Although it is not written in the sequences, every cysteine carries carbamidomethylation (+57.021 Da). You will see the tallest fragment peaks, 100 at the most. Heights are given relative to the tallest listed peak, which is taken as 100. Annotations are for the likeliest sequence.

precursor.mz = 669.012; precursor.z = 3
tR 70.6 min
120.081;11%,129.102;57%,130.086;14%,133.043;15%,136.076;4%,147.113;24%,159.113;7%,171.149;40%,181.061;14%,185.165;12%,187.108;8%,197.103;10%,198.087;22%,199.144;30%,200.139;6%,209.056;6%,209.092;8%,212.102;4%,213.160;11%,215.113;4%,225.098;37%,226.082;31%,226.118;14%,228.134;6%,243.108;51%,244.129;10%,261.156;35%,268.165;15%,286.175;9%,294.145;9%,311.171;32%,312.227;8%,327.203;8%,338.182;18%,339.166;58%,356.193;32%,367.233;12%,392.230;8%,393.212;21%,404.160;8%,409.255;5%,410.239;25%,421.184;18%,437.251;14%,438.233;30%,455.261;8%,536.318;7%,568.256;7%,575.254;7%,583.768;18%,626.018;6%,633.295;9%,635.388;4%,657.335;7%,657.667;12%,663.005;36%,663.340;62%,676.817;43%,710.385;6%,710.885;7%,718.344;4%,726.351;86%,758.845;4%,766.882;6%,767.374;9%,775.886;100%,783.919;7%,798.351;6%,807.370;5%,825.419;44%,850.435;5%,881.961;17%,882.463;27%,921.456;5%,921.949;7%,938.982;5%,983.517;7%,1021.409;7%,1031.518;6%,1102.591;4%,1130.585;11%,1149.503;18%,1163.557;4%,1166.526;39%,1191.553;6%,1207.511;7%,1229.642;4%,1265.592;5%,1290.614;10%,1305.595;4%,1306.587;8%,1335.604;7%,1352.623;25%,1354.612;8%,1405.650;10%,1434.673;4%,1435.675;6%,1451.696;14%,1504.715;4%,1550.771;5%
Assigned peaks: 775.886 [y13++] | 726.351 [y12++] | 663.340 [precursor-NH3+++] | 339.166 [b3-NH3] | 129.102 [y1-H2O] | 243.108 [b2] | 825.419 [y14++] | 676.817 [y11++] | 171.149 [internal VV-CO] | 1166.526 [y9] | 225.098 [b2-H2O] | 663.005 [precursor-H2O+++] | 261.156 [y2] | 356.193 [b3] | 226.082 [b2-NH3] | 438.233 [b4-NH3] | 199.144 [internal VV] | 882.463 [y15++ isotope] | 1352.623 [y11] | 147.113 [y1] | 338.182 [b3-H2O] | 583.768 [y9++] | 1149.503 [y9-NH3] | 421.184 [y3] | 881.961 [y15++] | 133.043 [imm C(cam)] | 268.165 [internal VVS-H2O] | 130.086 [y1-NH3] | 1451.696 [y12] | 437.251 [b4-H2O] | 185.165 [internal LV-CO] | 120.081 [imm F] | 213.160 [internal LV] | 244.129 [y2-NH3] | 286.175 [internal VVS] | 767.374 [y13-NH3++] | 633.295 [y10++] | 312.227 [internal LVV] | 187.108 [internal VS] | 455.261 [b4] | 404.160 [y3-NH3] | 327.203 [internal NLV] | 159.113 [internal VS-CO] | 575.254 [y9-NH3++] | 1335.604 [y11-NH3] | 536.318 [b5-H2O] | 710.885 [b13-H2O++ isotope] | 783.919 [b14-H2O++] | 568.256 [y4] | 200.139 [internal NL-CO] | 228.134 [internal NL] | 798.351 [y6] | 710.385 [b13-H2O++] | 766.882 [y13-H2O++] | 1435.675 [y12-NH3 isotope] | 1550.771 [y13] | 938.982 [y16++] | 1265.592 [y10] | 635.388 [b6-H2O] | 215.113 [a2] | 1434.673 [y12-NH3]
Plausible peptides:
  QNLVVVSVPRDETFCNK, probability 0.99
Modifications: only the fixed ones
Theoretical neutral mass: 2004.0099 Da
Intensity explained: 78%
Bonds covered: 13 of 16
Order taken from the database: P9-D11, E12-T13

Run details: The peptides come from proteins digested with trypsin. Fragmentation: HCD; instrument: Orbitrap Exploris 480.